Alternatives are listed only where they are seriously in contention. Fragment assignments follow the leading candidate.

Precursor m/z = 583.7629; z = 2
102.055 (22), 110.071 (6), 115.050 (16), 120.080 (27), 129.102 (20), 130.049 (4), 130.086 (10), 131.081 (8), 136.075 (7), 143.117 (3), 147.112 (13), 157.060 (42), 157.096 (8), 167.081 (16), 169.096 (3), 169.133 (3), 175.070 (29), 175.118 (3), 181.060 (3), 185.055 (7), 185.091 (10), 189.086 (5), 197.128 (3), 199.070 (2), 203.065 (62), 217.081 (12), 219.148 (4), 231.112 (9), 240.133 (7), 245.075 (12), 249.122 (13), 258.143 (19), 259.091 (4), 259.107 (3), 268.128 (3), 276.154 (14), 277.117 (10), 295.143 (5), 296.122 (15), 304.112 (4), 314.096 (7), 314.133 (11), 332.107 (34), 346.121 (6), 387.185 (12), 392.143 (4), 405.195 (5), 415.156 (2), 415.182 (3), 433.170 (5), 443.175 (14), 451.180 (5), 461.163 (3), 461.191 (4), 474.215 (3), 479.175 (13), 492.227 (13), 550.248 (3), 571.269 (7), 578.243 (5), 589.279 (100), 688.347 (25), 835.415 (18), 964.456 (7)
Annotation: y5 (589.28) | b2 (203.07) | b3 (332.11) | a2 (175.07) | Imm-F (120.08) | y6 (688.35) | Imm-E (102.06) | y1-18 (129.10) | y2-18 (258.14) | y7 (835.42) | int. PS-18 (167.08) | int. PSE-18 (296.12) | int. PSEE (443.18) | y2 (276.15) | b4 (479.18) | y1 (147.11) | y4 (492.23) | int. EF-28 (249.12) | y3-18 (387.19) | int. DE (245.08) | int. SE (217.08) | int. PSE (314.13) | int. EF (277.12) | int. PS (185.09) | y1-17 (130.09) | int. PS-28 (157.10) | b2-18 (185.06) | b3-18 (314.10) | y5-18 (571.27) | y8 (964.46) | int. SEE (346.12) | y3 (405.20) | y5^2 (295.14) | a4 (451.18) | b5 (578.24) | int. SE-28 (189.09) | int. EE (259.09) | int. DEF (392.14) | a3 (304.11) | y4-18 (474.22) | b4-18 (461.16) | int. EF-18 (259.11) | a5 (550.25) | int. VP (197.13) | int. VP-28 (169.13) | int. SE-18 (199.07)
Match: SDEFVPSEEK
Reliability: almost certain
Next best: none found
Mods: none | Calculated monoisotopic mass: 1165.5139 Da | Precursor mass error: -2.3 ppm | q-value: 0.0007

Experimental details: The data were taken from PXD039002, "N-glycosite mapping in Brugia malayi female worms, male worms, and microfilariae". The sample comes from Brugia malayi. Enzyme: trypsin. Instrument = Q Exactive; fragmentation = HCD.